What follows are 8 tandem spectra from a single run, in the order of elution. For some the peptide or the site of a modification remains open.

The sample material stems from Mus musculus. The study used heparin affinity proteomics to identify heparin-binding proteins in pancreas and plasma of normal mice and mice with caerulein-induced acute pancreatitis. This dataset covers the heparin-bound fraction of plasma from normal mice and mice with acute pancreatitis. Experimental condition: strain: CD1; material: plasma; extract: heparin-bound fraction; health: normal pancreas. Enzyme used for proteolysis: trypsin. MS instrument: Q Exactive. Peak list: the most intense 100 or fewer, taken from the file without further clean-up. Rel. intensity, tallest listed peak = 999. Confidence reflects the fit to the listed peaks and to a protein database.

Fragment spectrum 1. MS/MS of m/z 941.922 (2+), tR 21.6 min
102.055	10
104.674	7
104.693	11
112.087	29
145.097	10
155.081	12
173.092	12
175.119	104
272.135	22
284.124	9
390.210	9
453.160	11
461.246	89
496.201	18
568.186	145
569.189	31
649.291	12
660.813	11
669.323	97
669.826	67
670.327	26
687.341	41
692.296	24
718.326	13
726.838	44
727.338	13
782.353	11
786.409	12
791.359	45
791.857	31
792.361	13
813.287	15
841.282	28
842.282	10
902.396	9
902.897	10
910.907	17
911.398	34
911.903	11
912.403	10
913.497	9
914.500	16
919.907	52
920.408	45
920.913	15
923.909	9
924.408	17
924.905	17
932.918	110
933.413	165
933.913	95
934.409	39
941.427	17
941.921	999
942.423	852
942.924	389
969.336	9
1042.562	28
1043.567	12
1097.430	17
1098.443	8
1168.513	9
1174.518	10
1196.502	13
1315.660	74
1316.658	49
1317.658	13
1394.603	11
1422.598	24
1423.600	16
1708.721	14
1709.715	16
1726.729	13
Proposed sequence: ATEEDGSEQKVPEATNR with a sodium ion in place of a proton (+21.982 Da) (unlocalised), 0.80; ATEEDGSEQKVPEATNR with a sodium ion in place of a proton (+21.982 Da) (unlocalised), 0.05
Observed mass: 1881.829 Da
Explained peaks, taking the likeliest candidate: 175.119 [y_1 +R] | 390.210 [y_3 +TN] | 461.246 [y_4 +A] | 687.341 [y_6 +PE] | 786.409 [y_7 +V] | 914.500 [y_8 +K] | 1042.562 [y_9 +Q] | 1315.660 [y_12 +GSE] | 173.092 [b_2 +AT] | 453.160 [b_4 +E[Cation:Na]E] | 568.186 [b_5 +D] | 841.282 [b_8 +GSE] | 969.336 [b_9 +Q] | 1097.430 [b_10 +K] | 1196.502 [b_11 +V] | 1422.598 [b_13 +PE] | 1708.721 [b_16 +ATN] | 272.135 [y_2-NH3] | 669.323 [y_6-H2O] | 155.081 [b_2-H2O] | 145.097 [a_2] | 813.287 [a_8] | 1168.513 [a_11] | 1394.603 [a_13] | 932.918 [parent-H2O^2+] | 933.413 [parent-NH3^2+] | 941.921 [parent^2+] | 102.055 [imm. E] | 112.087 [imm. R-NH3] | 569.189 [b_5 isotope] | 670.327 [y_6-H2O isotope] | 842.282 [b_8 isotope] | 933.913 [parent-NH3^2+ isotope] | 934.409 [parent-NH3^2+ 2nd isotope] | 942.423 [parent^2+ isotope] | 942.924 [parent^2+ 2nd isotope] | 1043.567 [y_9 isotope] | 1316.658 [y_12 isotope] | 1317.658 [y_12 2nd isotope] | 1423.600 [b_13 isotope] | 1709.715 [b_16 isotope]

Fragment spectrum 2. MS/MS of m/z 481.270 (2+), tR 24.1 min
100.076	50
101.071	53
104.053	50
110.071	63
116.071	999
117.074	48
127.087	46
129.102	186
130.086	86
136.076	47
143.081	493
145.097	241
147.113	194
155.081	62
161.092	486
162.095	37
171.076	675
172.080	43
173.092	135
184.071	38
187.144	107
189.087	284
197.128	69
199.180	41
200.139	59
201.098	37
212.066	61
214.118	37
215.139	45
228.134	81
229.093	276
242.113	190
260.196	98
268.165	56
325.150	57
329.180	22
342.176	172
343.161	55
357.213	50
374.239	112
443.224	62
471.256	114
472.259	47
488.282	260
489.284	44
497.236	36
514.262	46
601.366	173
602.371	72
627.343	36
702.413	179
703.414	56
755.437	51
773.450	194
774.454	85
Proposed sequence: STATINNIK, 0.99
Matched intensity: 69% | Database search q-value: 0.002 | Observed mass: 960.525 Da | Residues the ladder does not order: S1-T2
Explained peaks: 147.113 [y_1 +K] | 260.196 [y_2 +I] | 374.239 [y_3 +N] | 488.282 [y_4 +N] | 601.366 [y_5 +I] | 702.413 [y_6 +T] | 773.450 [y_7 +A] | 189.087 [b_2 +ST] | 129.102 [y_1-H2O] | 130.086 [y_1-NH3] | 357.213 [y_3-NH3] | 471.256 [y_4-NH3] | 755.437 [y_7-H2O] | 171.076 [b_2-H2O] | 242.113 [b_3-H2O] | 343.161 [b_4-H2O] | 161.092 [a_2] | 145.097 [internal-TA-CO] | 155.081 [internal-TA-H2O] | 173.092 [internal-TA] | 187.144 [internal-TI-CO] | 197.128 [internal-TI-H2O] | 200.139 [internal-IN-CO] | 201.098 [internal-NN-CO] | 215.139 [internal-TI] | 228.134 [internal-IN] | 229.093 [internal-NN] | 329.180 [internal-TIN] | 342.176 [internal-INN] | 443.224 [internal-TINN] | 162.095 [a_2 isotope] | 172.080 [b_2-H2O isotope] | 472.259 [y_4-NH3 isotope] | 489.284 [y_4 isotope] | 602.371 [y_5 isotope] | 703.414 [y_6 isotope] | 774.454 [y_7 isotope]

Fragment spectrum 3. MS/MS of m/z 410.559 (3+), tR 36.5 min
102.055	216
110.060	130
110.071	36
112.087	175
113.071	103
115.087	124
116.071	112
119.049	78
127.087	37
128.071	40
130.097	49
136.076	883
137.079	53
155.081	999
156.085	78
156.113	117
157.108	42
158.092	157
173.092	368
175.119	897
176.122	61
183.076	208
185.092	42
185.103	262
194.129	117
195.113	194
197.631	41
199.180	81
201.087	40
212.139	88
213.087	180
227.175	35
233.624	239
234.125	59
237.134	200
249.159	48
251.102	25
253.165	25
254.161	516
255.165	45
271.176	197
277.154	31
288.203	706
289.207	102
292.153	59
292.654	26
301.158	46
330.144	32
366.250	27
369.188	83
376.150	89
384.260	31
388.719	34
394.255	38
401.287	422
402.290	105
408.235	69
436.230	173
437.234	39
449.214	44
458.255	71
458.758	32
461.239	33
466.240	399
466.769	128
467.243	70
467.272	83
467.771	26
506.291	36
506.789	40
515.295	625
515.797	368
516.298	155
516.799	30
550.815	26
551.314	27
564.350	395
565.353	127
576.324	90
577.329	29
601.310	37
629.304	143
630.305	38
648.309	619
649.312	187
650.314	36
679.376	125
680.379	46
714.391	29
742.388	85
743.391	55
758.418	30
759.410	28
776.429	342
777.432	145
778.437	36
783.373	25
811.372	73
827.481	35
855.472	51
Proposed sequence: EAPRPDYLLR, 0.99
Matched intensity: 74% | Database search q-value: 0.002 | Observed mass: 1228.655 Da | Residues the ladder does not order: none
Explained peaks: 175.119 [y_1 +R] | 288.203 [y_2 +L] | 401.287 [y_3 +L] | 564.350 [y_4 +Y] | 679.376 [y_5 +D] | 776.429 [y_6 +P] | 388.719 [y_6^2+] | 466.769 [y_7^2+ +R] | 515.295 [y_8^2+ +P] | 550.815 [y_9^2+ +A] | 201.087 [b_2 +EA] | 157.108 [y_1-H2O] | 158.092 [y_1-NH3] | 271.176 [y_2-NH3] | 384.260 [y_3-NH3] | 758.418 [y_6-H2O] | 759.410 [y_6-NH3] | 458.255 [y_7-NH3^2+] | 506.291 [y_8-H2O^2+] | 183.076 [b_2-H2O] | 436.230 [b_4-H2O] | 648.309 [b_6-H2O] | 811.372 [b_7-H2O] | 102.055 [a_1] | 173.092 [a_2] | 185.092 [internal-PD-CO] | 199.180 [internal-LL-CO] | 213.087 [internal-PD] | 227.175 [internal-LL] | 249.159 [internal-YL-CO] | 254.161 [internal-PR] | 277.154 [internal-YL] | 369.188 [internal-RPD] | 376.150 [internal-PDY] | 466.240 [internal-PRPD] | 629.304 [internal-PRPDY] | 742.388 [internal-PRPDYL] | 112.087 [imm. R-NH3] | 136.076 [imm. Y] | 137.079 [imm. Y isotope] | 176.122 [y_1 isotope] | 255.165 [internal-PR isotope] | 289.207 [y_2 isotope] | 402.290 [y_3 isotope] | 437.234 [b_4-H2O isotope] | 458.758 [y_7-NH3^2+ isotope] | 467.243 [internal-PRPD isotope] | 467.272 [y_7^2+ isotope] | 467.771 [y_7^2+ 2nd isotope] | 506.789 [y_8-H2O^2+ isotope] | 515.797 [y_8^2+ isotope] | 516.298 [y_8^2+ 2nd isotope] | 516.799 [y_8^2+ 3rd isotope] | 551.314 [y_9^2+ isotope] | 565.353 [y_4 isotope] | 630.305 [internal-PRPDY isotope] | 649.312 [b_6-H2O isotope] | 650.314 [b_6-H2O 2nd isotope] | 680.379 [y_5 isotope] | 743.391 [internal-PRPDYL isotope] | 777.432 [y_6 isotope] | 778.437 [y_6 2nd isotope]

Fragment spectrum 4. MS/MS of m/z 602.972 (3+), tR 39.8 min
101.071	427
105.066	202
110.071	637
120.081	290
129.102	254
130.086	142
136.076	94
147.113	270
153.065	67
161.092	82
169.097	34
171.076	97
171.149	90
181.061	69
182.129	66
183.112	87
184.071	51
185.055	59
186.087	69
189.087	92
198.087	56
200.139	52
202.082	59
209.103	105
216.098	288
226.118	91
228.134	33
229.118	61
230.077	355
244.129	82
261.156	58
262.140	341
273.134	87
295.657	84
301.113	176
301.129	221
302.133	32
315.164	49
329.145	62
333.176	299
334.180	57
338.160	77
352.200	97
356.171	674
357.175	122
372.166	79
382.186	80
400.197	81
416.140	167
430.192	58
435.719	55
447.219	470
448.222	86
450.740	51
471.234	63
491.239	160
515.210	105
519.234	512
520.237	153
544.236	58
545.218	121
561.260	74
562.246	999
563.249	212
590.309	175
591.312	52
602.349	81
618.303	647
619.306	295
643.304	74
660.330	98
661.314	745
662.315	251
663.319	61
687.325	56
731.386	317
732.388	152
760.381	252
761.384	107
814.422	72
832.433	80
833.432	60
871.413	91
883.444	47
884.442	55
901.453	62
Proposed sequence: FAHYVITSQVVN[Deamidated]NADK, 0.95
Matched intensity: 88% | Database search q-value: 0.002 | Observed mass: 1805.894 Da | Residues the ladder does not order: F1-H3, S8-Q9
Explained peaks: 147.113 [y_1 +K] | 262.140 [y_2 +D] | 333.176 [y_3 +A] | 447.219 [y_4 +N] | 562.246 [y_5 +N[Deamidated]] | 661.314 [y_6 +V] | 760.381 [y_7 +V] | 356.171 [b_3 +FAH] | 519.234 [b_4 +Y] | 618.303 [b_5 +V] | 731.386 [b_6 +I] | 832.433 [b_7 +T] | 129.102 [y_1-H2O] | 130.086 [y_1-NH3] | 244.129 [y_2-H2O] | 315.164 [y_3-H2O] | 430.192 [y_4-NH3] | 544.236 [y_5-H2O] | 545.218 [y_5-NH3] | 643.304 [y_6-H2O] | 871.413 [y_8-NH3] | 435.719 [y_8-H2O^2+] | 338.160 [b_3-H2O] | 814.422 [b_7-H2O] | 901.453 [b_8-H2O] | 491.239 [a_4] | 590.309 [a_5] | 161.092 [internal-TS-CO] | 171.076 [internal-TS-H2O] | 186.087 [internal-NA] | 189.087 [internal-TS] | 198.087 [internal-SQ-H2O] | 200.139 [internal-QV-CO] | 202.082 [internal-N[Deamidated]N-CO] | 209.103 [internal-AH] | 216.098 [internal-SQ] | 228.134 [internal-QV] | 230.077 [internal-N[Deamidated]N] | 273.134 [internal-HY-CO] | 301.113 [internal-N[Deamidated]NA] | 301.129 [internal-HY] | 329.145 [internal-VN[Deamidated]N] | 372.166 [internal-AHY] | 400.197 [internal-HYV] | 416.140 [internal-N[Deamidated]NAD] | 471.234 [internal-AHYV] | 101.071 [imm. Q] | 110.071 [imm. H] | 120.081 [imm. F] | 136.076 [imm. Y] | 302.133 [internal-HY isotope] | 334.180 [y_3 isotope] | 357.175 [b_3 isotope] | 448.222 [y_4 isotope] | 520.237 [b_4 isotope] | 563.249 [y_5 isotope] | 591.312 [a_5 isotope] | 619.306 [b_5 isotope] | 662.315 [y_6 isotope] | 663.319 [y_6 2nd isotope] | 732.388 [b_6 isotope] | 761.384 [y_7 isotope] | 833.432 [b_7 isotope]

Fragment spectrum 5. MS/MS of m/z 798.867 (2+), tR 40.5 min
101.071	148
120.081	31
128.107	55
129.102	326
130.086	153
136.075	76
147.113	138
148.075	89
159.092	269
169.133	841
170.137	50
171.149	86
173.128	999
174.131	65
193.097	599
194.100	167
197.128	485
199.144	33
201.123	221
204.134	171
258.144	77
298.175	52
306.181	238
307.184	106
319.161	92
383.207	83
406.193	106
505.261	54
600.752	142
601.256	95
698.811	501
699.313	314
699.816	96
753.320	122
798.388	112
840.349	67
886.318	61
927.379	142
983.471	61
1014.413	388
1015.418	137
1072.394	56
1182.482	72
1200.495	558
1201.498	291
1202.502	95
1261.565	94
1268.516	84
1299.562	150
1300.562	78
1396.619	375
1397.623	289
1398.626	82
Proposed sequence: TVPVWSSSPPTC[Carbamidomethyl]EK with a sodium ion in place of a proton (+21.982 Da) (unlocalised), 0.90
Observed mass: 1595.719 Da
Explained peaks: 147.113 [y_1 +K] | 753.320 [y_6] | 840.349 [y_7 +S] | 927.379 [y_8 +S] | 1014.413 [y_9 +S] | 1200.495 [y_10 +W] | 600.752 [y_10^2+] | 1299.562 [y_11 +V] | 1396.619 [y_12 +P] | 698.811 [y_12^2+] | 201.123 [b_2 +TV] | 298.175 [b_3 +P] | 129.102 [y_1-H2O] | 130.086 [y_1-NH3] | 1182.482 [y_10-H2O] | 173.128 [a_2] | 169.133 [internal-VP-CO] | 197.128 [internal-VP] | 383.207 [internal-PVW] | 159.092 [imm. W] | 170.137 [internal-VP-CO isotope] | 174.131 [a_2 isotope] | 601.256 [y_10^2+ isotope] | 699.313 [y_12^2+ isotope] | 699.816 [y_12^2+ 2nd isotope] | 1015.418 [y_9 isotope] | 1201.498 [y_10 isotope] | 1202.502 [y_10 2nd isotope] | 1300.562 [y_11 isotope] | 1397.623 [y_12 isotope] | 1398.626 [y_12 2nd isotope]

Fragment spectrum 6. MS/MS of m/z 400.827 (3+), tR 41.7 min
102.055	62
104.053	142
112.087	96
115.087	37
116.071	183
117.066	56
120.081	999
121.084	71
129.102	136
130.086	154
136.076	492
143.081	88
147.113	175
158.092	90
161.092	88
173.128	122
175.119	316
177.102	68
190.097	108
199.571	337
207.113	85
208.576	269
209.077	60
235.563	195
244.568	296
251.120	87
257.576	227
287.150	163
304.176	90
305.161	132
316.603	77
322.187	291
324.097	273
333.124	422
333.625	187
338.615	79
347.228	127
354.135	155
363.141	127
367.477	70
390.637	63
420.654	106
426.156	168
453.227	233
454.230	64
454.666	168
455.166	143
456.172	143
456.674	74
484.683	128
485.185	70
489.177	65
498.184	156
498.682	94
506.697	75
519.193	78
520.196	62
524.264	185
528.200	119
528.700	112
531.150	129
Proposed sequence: TSTADYAMFR plus a calcium ion in place of two protons (+37.947 Da), site not determined, 0.90
Observed mass: 1199.459 Da
Explained peaks: 175.119 [y_1 +R] | 322.187 [y_2 +F] | 453.227 [y_3 +M] | 524.264 [y_4 +A] | 420.654 [y_6^2+ +D[Cation:Ca]Y] | 456.172 [y_7^2+ +A] | 506.697 [y_8^2+ +T] | 158.092 [y_1-NH3] | 304.176 [y_2-H2O] | 305.161 [y_2-NH3] | 498.184 [y_8-NH3^2+] | 161.092 [a_2] | 104.053 [imm. M] | 112.087 [imm. R-NH3] | 120.081 [imm. F] | 136.076 [imm. Y] | 121.084 [imm. F isotope] | 454.230 [y_3 isotope] | 456.674 [y_7^2+ isotope] | 498.682 [y_8-NH3^2+ isotope]

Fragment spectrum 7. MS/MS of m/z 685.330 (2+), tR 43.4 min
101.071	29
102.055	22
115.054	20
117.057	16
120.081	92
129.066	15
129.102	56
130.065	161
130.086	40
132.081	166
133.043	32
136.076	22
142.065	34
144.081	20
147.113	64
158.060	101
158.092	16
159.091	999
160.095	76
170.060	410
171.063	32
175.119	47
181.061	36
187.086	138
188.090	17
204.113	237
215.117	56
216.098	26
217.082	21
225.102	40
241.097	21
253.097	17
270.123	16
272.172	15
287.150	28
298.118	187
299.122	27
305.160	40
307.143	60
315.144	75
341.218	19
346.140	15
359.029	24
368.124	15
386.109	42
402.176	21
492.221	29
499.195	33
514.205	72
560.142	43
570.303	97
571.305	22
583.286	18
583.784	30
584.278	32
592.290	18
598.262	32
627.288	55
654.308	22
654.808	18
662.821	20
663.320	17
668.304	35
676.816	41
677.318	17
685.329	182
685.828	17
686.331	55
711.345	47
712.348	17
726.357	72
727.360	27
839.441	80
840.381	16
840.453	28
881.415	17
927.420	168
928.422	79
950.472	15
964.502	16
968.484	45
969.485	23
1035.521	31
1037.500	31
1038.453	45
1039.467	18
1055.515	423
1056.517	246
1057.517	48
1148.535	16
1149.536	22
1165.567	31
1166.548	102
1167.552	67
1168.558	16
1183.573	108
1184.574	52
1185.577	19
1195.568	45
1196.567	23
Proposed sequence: no reliable match
Observed mass: 1368.645 Da

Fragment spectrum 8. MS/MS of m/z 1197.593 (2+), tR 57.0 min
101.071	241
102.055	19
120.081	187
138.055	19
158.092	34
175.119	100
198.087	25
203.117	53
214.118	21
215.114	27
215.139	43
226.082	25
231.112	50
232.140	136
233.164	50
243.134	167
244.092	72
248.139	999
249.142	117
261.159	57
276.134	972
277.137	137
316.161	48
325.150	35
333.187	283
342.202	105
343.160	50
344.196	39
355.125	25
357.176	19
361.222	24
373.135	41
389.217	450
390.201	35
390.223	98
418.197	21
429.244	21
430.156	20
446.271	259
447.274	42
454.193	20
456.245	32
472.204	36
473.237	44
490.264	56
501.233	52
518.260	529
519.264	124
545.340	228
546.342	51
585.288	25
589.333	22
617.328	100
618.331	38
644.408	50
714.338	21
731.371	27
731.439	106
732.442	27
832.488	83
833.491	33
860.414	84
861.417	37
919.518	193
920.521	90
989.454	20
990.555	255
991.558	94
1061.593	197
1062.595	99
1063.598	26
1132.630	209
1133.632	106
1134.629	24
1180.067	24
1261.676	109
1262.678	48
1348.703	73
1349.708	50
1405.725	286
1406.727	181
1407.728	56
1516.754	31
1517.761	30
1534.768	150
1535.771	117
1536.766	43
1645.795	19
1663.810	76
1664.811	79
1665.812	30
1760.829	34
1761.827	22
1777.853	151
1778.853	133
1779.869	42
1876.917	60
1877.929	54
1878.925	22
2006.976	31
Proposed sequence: [Carbamidomethyl]-AFLEVNEEGSEAAASTSVVITGR, 0.60
Observed mass: 2393.171 Da
Explained peaks: 175.119 [y_1 +R] | 232.140 [y_2 +G] | 333.187 [y_3 +T] | 446.271 [y_4 +I] | 545.340 [y_5 +V] | 644.408 [y_6 +V] | 731.439 [y_7 +S] | 832.488 [y_8 +T] | 919.518 [y_9 +S] | 990.555 [y_10 +A] | 1061.593 [y_11 +A] | 1132.630 [y_12 +A] | 1261.676 [y_13 +E] | 1348.703 [y_14 +S] | 1405.725 [y_15 +G] | 1534.768 [y_16 +E] | 1663.810 [y_17 +E] | 1777.853 [y_18 +N] | 1876.917 [y_19 +V] | 276.134 [b_2 +[Carbamidomethyl]-AF] | 389.217 [b_3 +L] | 518.260 [b_4 +E] | 617.328 [b_5 +V] | 731.371 [b_6 +N] | 860.414 [b_7 +E] | 989.454 [b_8 +E] | 158.092 [y_1-NH3] | 215.114 [y_2-NH3] | 316.161 [y_3-NH3] | 429.244 [y_4-NH3] | 1516.754 [y_16-H2O] | 1645.795 [y_17-H2O] | 1760.829 [y_18-NH3] | 714.338 [b_6-NH3] | 101.071 [a_1] | 248.139 [a_2] | 361.222 [a_3] | 490.264 [a_4] | 589.333 [a_5] | 214.118 [internal-VN] | 215.139 [internal-IT] | 226.082 [internal-NE-H2O] | 233.164 [internal-FL-CO] | 243.134 [internal-LE] | 244.092 [internal-NE] | 261.159 [internal-FL] | 325.150 [internal-EVN-H2O] | 342.202 [internal-LEV] | 343.160 [internal-EVN] | 355.125 [internal-NEE-H2O] | 373.135 [internal-NEE] | 390.201 [internal-FLE] | 430.156 [internal-NEEG] | 456.245 [internal-LEVN] | 472.204 [internal-EVNE] | 102.055 [imm. E] | 120.081 [imm. F] | 249.142 [a_2 isotope] | 277.137 [b_2 isotope] | 390.223 [b_3 isotope] | 447.274 [y_4 isotope] | 519.264 [b_4 isotope] | 546.342 [y_5 isotope] | 618.331 [b_5 isotope] | 732.442 [y_7 isotope] | 833.491 [y_8 isotope] | 861.417 [b_7 isotope] | 920.521 [y_9 isotope] | 991.558 [y_10 isotope] | 1062.595 [y_11 isotope] | 1063.598 [y_11 2nd isotope] | 1133.632 [y_12 isotope] | 1134.629 [y_12 2nd isotope] | 1262.678 [y_13 isotope] | 1349.708 [y_14 isotope] | 1406.727 [y_15 isotope] | 1407.728 [y_15 2nd isotope] | 1517.761 [y_16-H2O isotope] | 1535.771 [y_16 isotope] | 1536.766 [y_16 2nd isotope] | 1664.811 [y_17 isotope] | 1665.812 [y_17 2nd isotope] | 1761.827 [y_18-NH3 isotope] | 1778.853 [y_18 isotope] | 1779.869 [y_18 2nd isotope] | 1877.929 [y_19 isotope] | 1878.925 [y_19 2nd isotope]